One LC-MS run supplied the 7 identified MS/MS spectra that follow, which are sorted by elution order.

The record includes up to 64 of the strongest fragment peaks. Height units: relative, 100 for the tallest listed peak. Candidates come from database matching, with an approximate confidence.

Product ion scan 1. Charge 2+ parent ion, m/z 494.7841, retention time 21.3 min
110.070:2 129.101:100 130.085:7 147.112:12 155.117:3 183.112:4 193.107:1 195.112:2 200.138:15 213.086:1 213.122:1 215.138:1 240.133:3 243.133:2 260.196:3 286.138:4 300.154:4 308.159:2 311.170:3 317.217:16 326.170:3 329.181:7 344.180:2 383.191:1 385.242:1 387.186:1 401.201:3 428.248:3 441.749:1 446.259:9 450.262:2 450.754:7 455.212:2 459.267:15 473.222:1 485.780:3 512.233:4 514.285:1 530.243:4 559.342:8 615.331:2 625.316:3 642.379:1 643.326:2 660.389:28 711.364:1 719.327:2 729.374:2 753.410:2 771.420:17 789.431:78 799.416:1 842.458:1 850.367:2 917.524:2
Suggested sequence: AKETLEGIK
Estimated confidence: secure, 99%
Not ruled out: none in contention
Modifications: none; Mass error: -6.5 ppm; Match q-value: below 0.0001; Taxon: Flavobacterium johnsoniae; Measured neutral mass: 987.554 Da
Fragment matches:
- y1-18, 129.101
- y1-17, 130.085
- y1, 147.112
- b2-17, 183.112
- b2, 200.138
- internal-TL, 215.138
- internal-LE, 243.133
- y2, 260.196
- internal-LEG, 300.154
- b3-18, 311.170
- y3, 317.217
- internal-ETL-18, 326.170
- b3, 329.181
- internal-ETL, 344.180
- internal-TLEG, 401.201
- y4-18, 428.248
- y4, 446.259
- y8-18(2+), 450.262
- y8-17(2+), 450.754
- y8(2+), 459.267
- internal-ETLE, 473.222
- prec-18(2+), 485.780
- y5, 559.342
- y6-18, 642.379
- y6, 660.389
- b7-18, 711.364
- b7, 729.374
- y7-18, 771.420
- y7, 789.431
- b8, 842.458
- y8, 917.524

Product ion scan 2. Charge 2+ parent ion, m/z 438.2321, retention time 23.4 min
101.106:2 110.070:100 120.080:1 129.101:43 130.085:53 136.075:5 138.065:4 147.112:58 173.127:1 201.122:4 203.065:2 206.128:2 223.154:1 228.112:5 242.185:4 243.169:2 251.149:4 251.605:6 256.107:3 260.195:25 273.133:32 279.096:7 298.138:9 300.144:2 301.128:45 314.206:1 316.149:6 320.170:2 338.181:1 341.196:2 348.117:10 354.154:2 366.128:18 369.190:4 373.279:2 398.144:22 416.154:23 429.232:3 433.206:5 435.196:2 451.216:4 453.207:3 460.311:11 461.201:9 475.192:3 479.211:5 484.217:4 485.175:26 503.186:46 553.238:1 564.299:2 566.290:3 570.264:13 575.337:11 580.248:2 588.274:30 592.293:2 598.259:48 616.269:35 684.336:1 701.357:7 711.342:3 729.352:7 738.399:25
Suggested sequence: HYDSLLK
Estimated confidence: secure, 99%
Not ruled out: none in contention
Modifications: none; Mass error: -6.0 ppm; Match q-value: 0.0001; Taxon: Flavobacterium johnsoniae; Measured neutral mass: 874.450 Da
Fragment matches:
- immonium K, 101.106
- immonium H, 110.070
- y1-18, 129.101
- y1-17, 130.085
- immonium Y, 136.075
- y1, 147.112
- internal-SL-28, 173.127
- internal-SL, 201.122
- internal-DS, 203.065
- y2-18, 242.185
- y2-17, 243.169
- y2, 260.195
- a2, 273.133
- internal-YD, 279.096
- internal-DSL-18, 298.138
- b2, 301.128
- internal-SLL, 314.206
- internal-DSL, 316.149
- internal-YDS-18, 348.117
- internal-YDS, 366.128
- y3, 373.279
- b3-18, 398.144
- b3, 416.154
- prec-18(2+), 429.232
- y4, 460.311
- a4, 475.192
- internal-YDSL, 479.211
- b4-18, 485.175
- b4, 503.186
- y5, 575.337
- a5, 588.274
- b5-18, 598.259
- b5, 616.269
- a6, 701.357
- b6-18, 711.342
- b6, 729.352
- y6, 738.399

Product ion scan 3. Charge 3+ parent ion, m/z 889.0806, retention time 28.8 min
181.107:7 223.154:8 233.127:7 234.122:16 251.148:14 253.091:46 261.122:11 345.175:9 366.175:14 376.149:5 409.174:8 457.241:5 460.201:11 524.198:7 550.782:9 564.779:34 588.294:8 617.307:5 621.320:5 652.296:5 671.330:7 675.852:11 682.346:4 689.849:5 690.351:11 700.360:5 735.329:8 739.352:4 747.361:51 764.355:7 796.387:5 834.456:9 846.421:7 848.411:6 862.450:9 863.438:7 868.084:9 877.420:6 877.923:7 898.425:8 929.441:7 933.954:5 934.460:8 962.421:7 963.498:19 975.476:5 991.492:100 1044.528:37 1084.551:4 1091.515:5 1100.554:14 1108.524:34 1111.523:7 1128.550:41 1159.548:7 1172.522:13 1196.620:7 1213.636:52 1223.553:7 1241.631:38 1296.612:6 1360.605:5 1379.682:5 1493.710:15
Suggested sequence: NFFRPSLEHLHDPYLM[Oxidation]KDM[Oxidation]DK
Estimated confidence: secure, 99%
Not ruled out: none in contention
Modifications: oxidation on M16 and oxidation on M19; Mass error: -9.9 ppm; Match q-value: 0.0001; Taxon: Flavobacterium johnsoniae; Measured neutral mass: 2664.220 Da
Fragment matches:
- internal-HL-28, 223.154
- internal-PY-28, 233.127
- a2, 234.122
- internal-HL, 251.148
- internal-HD, 253.091
- internal-PY, 261.122
- y3-64, 345.175
- internal-LHD, 366.175
- internal-DPY, 376.149
- y3, 409.174
- y4-64, 460.201
- y4, 524.198
- b9(2+), 564.779
- y5-64, 588.294
- b10(2+), 621.320
- y5, 652.296
- b11(2+), 689.849
- y6-64, 735.329
- b12(2+), 747.361
- internal-PYLM[Oxidation]KD, 764.355
- a7, 834.456
- y7-64, 848.411
- b7, 862.450
- b14(2+), 877.420
- b14(2+) isotope, 877.923
- b15(2+), 933.954
- b15(2+) isotope, 934.460
- a8, 963.498
- b8, 991.492
- a9, 1100.554
- y9-64, 1108.524
- b9-17, 1111.523
- b9, 1128.550
- y9, 1172.522
- a10, 1213.636
- y10-64, 1223.553
- b10, 1241.631
- y11-64, 1360.605
- b12, 1493.710

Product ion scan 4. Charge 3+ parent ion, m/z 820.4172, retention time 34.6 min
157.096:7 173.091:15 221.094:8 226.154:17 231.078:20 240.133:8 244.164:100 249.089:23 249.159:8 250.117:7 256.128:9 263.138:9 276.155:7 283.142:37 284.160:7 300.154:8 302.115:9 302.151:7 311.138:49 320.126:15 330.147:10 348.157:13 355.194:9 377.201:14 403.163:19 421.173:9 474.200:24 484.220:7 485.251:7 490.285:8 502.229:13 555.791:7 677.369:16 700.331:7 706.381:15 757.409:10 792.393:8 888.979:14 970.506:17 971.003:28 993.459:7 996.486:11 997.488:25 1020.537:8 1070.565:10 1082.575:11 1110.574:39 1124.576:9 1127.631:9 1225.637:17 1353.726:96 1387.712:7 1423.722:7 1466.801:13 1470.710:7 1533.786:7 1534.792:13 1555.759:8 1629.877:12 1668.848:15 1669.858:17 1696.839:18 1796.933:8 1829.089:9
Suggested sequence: TAM[Oxidation]TVYFYLPEKDREELLPK
Estimated confidence: secure, 99%
Not ruled out: none in contention
Modifications: oxidation on M3; Mass error: -6.3 ppm; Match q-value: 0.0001; Taxon: Flavobacterium johnsoniae; Measured neutral mass: 2458.230 Da
Fragment matches:
- b2, 173.091
- y2-18, 226.154
- y2, 244.164
- b3-64, 256.128
- b3-18, 302.115
- b3, 320.126
- internal-M[Oxidation]TV-18, 330.147
- internal-M[Oxidation]TV, 348.157
- internal-PEK, 355.194
- b4-18, 403.163
- b4, 421.173
- internal-YFY, 474.200
- b5-18, 502.229
- y11(2+), 677.369
- y14(2+), 888.979
- y15(2+), 970.506
- y15(2+) isotope, 971.003
- y17(2+), 1070.565
- y9, 1127.631
- y11, 1353.726
- y12, 1466.801
- y13, 1629.877
Further peaks fit a co-eluting peptide: KSELDAIM[Oxidation]AETQKEETFLTEK/3 at m/z 819.73, with y2 276.155, y3 377.201, y4 490.285, b7 757.409, y8 996.486, y9 1124.576

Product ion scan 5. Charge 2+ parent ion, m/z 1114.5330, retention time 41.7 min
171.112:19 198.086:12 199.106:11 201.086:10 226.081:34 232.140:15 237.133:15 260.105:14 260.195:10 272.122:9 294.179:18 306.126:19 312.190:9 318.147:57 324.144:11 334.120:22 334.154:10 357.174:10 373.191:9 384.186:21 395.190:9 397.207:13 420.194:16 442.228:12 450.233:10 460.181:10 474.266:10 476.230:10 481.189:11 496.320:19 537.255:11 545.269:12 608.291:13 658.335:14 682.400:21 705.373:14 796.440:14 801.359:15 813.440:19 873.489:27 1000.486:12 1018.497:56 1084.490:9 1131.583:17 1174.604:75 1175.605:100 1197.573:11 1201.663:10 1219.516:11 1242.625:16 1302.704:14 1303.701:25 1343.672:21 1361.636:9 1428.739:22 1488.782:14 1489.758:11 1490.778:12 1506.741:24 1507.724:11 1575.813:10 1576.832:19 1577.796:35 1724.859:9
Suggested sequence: GLM[Oxidation]WFAYTNNFANWHVLK
Estimated confidence: secure, 99%
Not ruled out: none in contention
Modifications: oxidation on M3; Mass error: -7.1 ppm; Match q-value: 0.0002; Taxon: Flavobacterium johnsoniae; Measured neutral mass: 2227.051 Da
Fragment matches:
- b2, 171.112
- y2, 260.195
- b3, 318.147
- internal-M[Oxidation]WF, 481.189
- y4, 496.320
- internal-NWHV, 537.255
- b6-64, 658.335
- y5, 682.400
- y6, 796.440
- y10, 1242.625
- y11, 1343.672
- y12, 1506.741
- y13, 1577.796
- y14, 1724.859
Further peaks fit a co-eluting peptide: AEALNELGQTSAAVPFLNQVR/2 at m/z 1114.58, with b2 201.086, b3 272.122, y7 873.489, y11 1201.663, y12 1302.704

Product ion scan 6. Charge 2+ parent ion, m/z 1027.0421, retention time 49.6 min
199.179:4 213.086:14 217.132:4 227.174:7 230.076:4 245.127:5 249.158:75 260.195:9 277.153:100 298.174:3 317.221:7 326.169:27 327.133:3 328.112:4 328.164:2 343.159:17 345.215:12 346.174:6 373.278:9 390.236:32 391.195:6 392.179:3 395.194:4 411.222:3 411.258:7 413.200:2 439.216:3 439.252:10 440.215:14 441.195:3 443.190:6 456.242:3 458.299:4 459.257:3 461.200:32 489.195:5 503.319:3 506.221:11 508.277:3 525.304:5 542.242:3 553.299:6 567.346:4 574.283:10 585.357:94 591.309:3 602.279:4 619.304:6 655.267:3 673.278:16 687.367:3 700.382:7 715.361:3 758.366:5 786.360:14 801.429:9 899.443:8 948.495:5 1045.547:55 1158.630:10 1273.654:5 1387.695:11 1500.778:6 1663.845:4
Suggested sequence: YLIYLNDLPFTDPDILK
Estimated confidence: secure, 99%
Not ruled out: none in contention
Modifications: none; Mass error: -6.0 ppm; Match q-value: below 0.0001; Taxon: Flavobacterium johnsoniae; Measured neutral mass: 2052.070 Da
Fragment matches:
- internal-LI-28, 199.179
- internal-DP, 213.086
- internal-PF-28, 217.132
- internal-LI, 227.174
- internal-ND, 230.076
- internal-PF, 245.127
- a2, 249.158
- y2, 260.195
- b2, 277.153
- internal-DLP, 326.169
- internal-DPD, 328.112
- internal-PFT-18, 328.164
- internal-LND, 343.159
- internal-PFT, 346.174
- y3, 373.278
- b3, 390.236
- internal-YLN, 391.195
- internal-PDIL, 439.252
- internal-DPDI, 441.195
- internal-LNDL, 456.242
- internal-LPFT, 459.257
- internal-PFTD, 461.200
- internal-LIYL, 503.319
- internal-YLND, 506.221
- a4, 525.304
- b4, 553.299
- y5-18, 567.346
- y5, 585.357
- internal-PFTDPD, 673.278
- y6, 700.382
- y7, 801.429
- y8, 948.495
- y9, 1045.547
- y10, 1158.630
- y11, 1273.654
- y12, 1387.695
- y13, 1500.778
- y14, 1663.845

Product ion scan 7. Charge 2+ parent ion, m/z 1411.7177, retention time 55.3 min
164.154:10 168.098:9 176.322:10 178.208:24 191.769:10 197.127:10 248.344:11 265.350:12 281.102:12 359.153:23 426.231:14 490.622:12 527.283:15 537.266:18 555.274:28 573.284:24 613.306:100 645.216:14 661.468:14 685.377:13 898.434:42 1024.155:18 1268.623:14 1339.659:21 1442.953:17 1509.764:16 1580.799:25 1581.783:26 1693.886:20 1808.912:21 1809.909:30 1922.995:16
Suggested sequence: TAADTLLQSIDLAVAAEQIGLDGAYFR
Estimated confidence: probable, 90%
Not ruled out: none in contention
Modifications: none; Mass error: -10.3 ppm; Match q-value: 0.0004; Taxon: Flavobacterium johnsoniae; Measured neutral mass: 2821.421 Da
Fragment matches:
- b4, 359.153
- b6-18, 555.274
- b6, 573.284
- y5, 613.306
- y8, 898.434
- y11, 1268.623
- y12, 1339.659
- y14, 1509.764
- y15, 1580.799
- y16, 1693.886
- y17, 1808.912
- y17 isotope, 1809.909

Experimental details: The sample originates from Flavobacterium johnsoniae UW101. The sample: strain: UW101; material: soluble fraction; extract: SDS-PAGE gel bands, trypsin digest. Digestion enzyme: trypsin. The mass spectrometer used for acquisition was Orbitrap Fusion Lumos.